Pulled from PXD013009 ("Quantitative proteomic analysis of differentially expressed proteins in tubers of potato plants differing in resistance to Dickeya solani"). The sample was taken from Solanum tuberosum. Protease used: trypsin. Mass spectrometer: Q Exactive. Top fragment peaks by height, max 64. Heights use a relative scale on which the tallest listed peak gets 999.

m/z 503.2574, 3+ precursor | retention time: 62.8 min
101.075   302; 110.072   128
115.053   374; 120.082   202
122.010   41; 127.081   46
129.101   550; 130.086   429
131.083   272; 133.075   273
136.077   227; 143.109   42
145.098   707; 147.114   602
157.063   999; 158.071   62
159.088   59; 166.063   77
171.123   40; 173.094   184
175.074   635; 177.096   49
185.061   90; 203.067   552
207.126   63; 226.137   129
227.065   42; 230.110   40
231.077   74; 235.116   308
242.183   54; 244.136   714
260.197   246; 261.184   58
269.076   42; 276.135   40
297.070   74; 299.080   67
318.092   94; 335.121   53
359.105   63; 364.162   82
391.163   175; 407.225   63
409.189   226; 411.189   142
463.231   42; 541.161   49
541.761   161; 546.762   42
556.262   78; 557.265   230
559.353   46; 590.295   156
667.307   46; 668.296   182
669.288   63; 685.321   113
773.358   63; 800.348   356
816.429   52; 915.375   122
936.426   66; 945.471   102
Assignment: TAGVPHEVYFYPK
Reliability: 0.99
Modifications: none
Chemical formula: C73H102N16O19
Calculated mass: 1506.7507 Da
Error: -0.2 ppm
Explained intensity: 32%
Cleavages seen: 8 of 12
From protein: Dienelactone hydrolase domain-containing protein (KY290_026937, A0ABQ7UZZ1)
Identified fragments: [(147.114, "y1 +K"), (407.225, "y3 +YP"), (816.429, "y6 +VYF"), (945.471, "y7 +E"), (541.761, "y8²⁺ +H"), (590.295, "y9²⁺ +P"), (173.094, "b2 +TA"), (230.110, "b3 +G"), (129.101, "y1-H2O"), (130.086, "y1-NH3"), (145.098, "a2"), (364.162, "int PHE"), (463.231, "int VPHE"), (773.358, "int PHEVYF"), (110.072, "imm(H)"), (120.082, "imm(F)"), (136.077, "imm(Y)")]